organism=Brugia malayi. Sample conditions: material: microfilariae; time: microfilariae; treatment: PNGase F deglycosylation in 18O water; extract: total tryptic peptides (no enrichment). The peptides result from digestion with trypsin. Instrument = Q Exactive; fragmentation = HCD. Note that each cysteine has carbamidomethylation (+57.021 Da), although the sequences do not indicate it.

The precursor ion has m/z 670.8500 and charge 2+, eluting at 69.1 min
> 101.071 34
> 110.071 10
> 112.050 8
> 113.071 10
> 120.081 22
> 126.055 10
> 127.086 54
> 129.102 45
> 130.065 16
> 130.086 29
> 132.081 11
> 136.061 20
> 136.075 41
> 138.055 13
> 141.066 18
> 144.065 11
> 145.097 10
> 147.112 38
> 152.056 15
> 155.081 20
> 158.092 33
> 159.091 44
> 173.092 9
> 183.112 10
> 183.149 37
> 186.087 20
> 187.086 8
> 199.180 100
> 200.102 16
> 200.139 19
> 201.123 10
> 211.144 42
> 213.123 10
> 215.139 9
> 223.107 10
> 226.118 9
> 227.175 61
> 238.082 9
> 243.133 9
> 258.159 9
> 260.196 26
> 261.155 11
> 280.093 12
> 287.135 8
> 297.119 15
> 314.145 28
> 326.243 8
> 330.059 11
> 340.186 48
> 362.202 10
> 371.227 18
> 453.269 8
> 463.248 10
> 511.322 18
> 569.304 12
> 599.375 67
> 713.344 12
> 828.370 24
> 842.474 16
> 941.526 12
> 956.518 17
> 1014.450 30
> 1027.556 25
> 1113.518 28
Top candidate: NAQANGWPLEIK - 0.99
Modifications: none
Monoisotopic mass: 1339.6884 Da
Mass error: -2.2 ppm
Explained intensity: 38%
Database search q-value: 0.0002
Protein match: Aconitate hydratase, mitochondrial (bma-aco-2.5, A0A0J9Y9D6)
Organism: Brugia malayi
Residues the ladder does not order: N1-A2, G6-W7, P8-E10
Assignments:
> 101.071 34 imm(Q)
> 110.071 10 none
> 112.050 8 none
> 113.071 10 none
> 120.081 22 none
> 126.055 10 none
> 127.086 54 none
> 129.102 45 y1-H2O+
> 130.065 16 none
> 130.086 29 y1-NH3+
> 132.081 11 none
> 136.061 20 none
> 136.075 41 none
> 138.055 13 none
> 141.066 18 none
> 144.065 11 none
> 145.097 10 none
> 147.112 38 y1+
> 152.056 15 none
> 155.081 20 none
> 158.092 33 a2+
> 159.091 44 imm(W)
> 173.092 9 none
> 183.112 10 none
> 183.149 37 none
> 186.087 20 b2+
> 187.086 8 none
> 199.180 100 none
> 200.102 16 none
> 200.139 19 none
> 201.123 10 none
> 211.144 42 none
> 213.123 10 none
> 215.139 9 none
> 223.107 10 none
> 226.118 9 none
> 227.175 61 none
> 238.082 9 none
> 243.133 9 none
> 258.159 9 none
> 260.196 26 y2+
> 261.155 11 none
> 280.093 12 none
> 287.135 8 none
> 297.119 15 b3-NH3+
> 314.145 28 b3+
> 326.243 8 none
> 330.059 11 none
> 340.186 48 int(PLE)
> 362.202 10 none
> 371.227 18 y3-H2O+
> 453.269 8 int(PLEI)
> 463.248 10 none
> 511.322 18 none
> 569.304 12 y10-H2O++
> 599.375 67 y5+
> 713.344 12 none
> 828.370 24 none
> 842.474 16 y7+
> 941.526 12 none
> 956.518 17 y8+
> 1014.450 30 none
> 1027.556 25 y9+
> 1113.518 28 none